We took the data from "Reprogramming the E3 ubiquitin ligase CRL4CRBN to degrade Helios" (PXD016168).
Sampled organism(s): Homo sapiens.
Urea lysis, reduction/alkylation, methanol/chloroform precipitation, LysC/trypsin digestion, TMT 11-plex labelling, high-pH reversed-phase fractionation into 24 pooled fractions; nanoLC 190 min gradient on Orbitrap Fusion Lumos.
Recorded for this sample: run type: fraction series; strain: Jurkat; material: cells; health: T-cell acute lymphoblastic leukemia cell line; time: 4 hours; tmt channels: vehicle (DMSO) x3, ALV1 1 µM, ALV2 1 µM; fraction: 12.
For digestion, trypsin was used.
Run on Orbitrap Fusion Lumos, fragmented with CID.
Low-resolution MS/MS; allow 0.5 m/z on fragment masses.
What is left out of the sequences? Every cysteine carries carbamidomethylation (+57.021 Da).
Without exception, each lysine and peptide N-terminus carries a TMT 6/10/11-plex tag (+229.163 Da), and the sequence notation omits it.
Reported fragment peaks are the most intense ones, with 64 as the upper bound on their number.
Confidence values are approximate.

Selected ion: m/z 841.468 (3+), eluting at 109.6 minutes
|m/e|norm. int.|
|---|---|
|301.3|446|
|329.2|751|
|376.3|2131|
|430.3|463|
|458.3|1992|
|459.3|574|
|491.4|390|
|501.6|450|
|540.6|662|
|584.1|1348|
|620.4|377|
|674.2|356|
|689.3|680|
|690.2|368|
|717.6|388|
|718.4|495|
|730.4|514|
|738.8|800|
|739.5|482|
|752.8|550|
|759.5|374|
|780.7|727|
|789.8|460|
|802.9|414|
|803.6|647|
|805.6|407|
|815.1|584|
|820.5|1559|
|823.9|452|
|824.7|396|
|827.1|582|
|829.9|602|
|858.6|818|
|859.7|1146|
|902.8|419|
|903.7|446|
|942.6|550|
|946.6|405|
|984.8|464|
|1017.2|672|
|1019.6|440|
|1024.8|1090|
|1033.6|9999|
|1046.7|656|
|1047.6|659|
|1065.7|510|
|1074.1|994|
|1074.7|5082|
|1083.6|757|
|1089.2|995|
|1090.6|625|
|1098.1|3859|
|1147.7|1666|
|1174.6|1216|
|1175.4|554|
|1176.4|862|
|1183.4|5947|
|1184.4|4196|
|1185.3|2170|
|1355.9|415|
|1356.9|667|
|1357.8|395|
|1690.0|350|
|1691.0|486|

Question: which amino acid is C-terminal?
K = lysine.

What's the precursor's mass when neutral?
A neutral mass of 2521.382 Da follows from (m/z − 1.00728) × 3.

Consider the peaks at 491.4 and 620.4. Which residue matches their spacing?
The peaks are 129.0 apart, matching glutamate (E) with residue mass 129.0.

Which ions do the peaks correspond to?
376.3 y1 +K | 491.4 y2 +D | 620.4 y3 +E | 802.9 y12++ | 859.7 y13++ +L | 329.2 b1 +V | 458.3 b2 +E | 718.4 b4 +PY | 1019.6 b7 +SLT | 1090.6 b8 +A | 1074.1 b17++ | 1024.8 y16-NH3++ | 301.3 a1 | 430.3 a2 | 459.3 b2 isotope

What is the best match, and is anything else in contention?
VEPYSLTAQQSSLIREDK, 0.99

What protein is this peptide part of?
E3 ubiquitin-protein ligase UHRF1 (UHRF1, Q96T88), residues 671 to 688.